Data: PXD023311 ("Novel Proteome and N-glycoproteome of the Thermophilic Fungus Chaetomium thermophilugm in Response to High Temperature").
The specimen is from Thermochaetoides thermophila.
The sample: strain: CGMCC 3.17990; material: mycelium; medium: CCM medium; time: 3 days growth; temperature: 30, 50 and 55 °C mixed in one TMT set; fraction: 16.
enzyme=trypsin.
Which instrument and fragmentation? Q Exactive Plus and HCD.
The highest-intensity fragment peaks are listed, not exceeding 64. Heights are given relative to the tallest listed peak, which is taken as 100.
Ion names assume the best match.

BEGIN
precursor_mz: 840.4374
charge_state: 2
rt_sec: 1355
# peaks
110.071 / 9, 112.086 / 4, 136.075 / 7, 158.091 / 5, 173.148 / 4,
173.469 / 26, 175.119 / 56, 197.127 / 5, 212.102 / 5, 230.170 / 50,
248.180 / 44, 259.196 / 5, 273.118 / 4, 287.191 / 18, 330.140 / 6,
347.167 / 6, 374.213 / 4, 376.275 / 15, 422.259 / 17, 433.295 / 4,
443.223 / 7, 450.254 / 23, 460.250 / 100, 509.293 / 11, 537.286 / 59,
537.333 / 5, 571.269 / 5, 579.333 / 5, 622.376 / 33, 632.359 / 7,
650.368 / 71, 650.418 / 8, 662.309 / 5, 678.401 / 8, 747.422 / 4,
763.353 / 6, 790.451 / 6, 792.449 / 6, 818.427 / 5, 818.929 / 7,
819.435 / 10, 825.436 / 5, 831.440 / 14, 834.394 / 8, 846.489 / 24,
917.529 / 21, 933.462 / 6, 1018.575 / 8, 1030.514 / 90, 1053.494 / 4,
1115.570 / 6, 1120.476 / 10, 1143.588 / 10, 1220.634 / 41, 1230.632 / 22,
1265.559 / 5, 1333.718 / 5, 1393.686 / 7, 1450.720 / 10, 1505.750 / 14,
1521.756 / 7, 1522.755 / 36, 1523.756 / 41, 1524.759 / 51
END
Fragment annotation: immonium R-NH3 (112.086); immonium Y (136.075); y1-NH3 (158.091); y1 (175.119); PV internal (197.127); whole tag (230.170); a1 (259.196); y2-NH3 (273.118); b1 (287.191); y3-NH3 (330.140); y3 (347.167); a2 (422.259); y4-NH3 (443.223); b2 (450.254); y4 (460.250); a3 (509.293); b3 (537.286); PVATSD internal (571.269); a4 (622.376); b4-H2O (632.359); b4 (650.368); y6 (662.309); b5 (747.422); y7 (763.353); prec-H2O++ (831.440); y8 (834.394); b6 (846.489); b7 (917.529); y9 (933.462); b8 (1018.575); y10 (1030.514); y11 (1143.588); b10 (1220.634); y12 (1230.632); b11 (1333.718); y13 (1393.686)
Peptide call: [TMT6plex]-GYSLPVATSDLGDR, probability 90%
Molecular formula: C70[13C]4H119N18[15N]O25
Precursor error: -7.5 ppm
Explained intensity: 68%
Cleavages seen: 11 of 13
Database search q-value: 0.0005
From protein: glucan endo-1,3-beta-D-glucosidase (CTHT_0003990, G0RZS2)
Residues: 551-564
Protein's organism: Chaetomium thermophilum
Precursor neutral mass: 1678.860 Da
Order not shown by the fragments: S9-D10, G12-D13